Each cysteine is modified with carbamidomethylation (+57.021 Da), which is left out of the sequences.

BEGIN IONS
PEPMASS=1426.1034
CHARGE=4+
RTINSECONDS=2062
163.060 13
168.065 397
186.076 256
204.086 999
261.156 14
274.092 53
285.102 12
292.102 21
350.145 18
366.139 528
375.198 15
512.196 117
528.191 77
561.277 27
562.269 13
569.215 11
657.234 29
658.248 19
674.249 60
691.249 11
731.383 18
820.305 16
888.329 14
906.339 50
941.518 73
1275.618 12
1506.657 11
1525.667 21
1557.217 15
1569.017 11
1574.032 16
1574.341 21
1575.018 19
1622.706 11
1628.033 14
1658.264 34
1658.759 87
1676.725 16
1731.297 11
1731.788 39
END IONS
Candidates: no reliable match
Measured neutral mass: 5700.384 Da

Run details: For digestion, trypsin was used. Fragmentation method: HCD.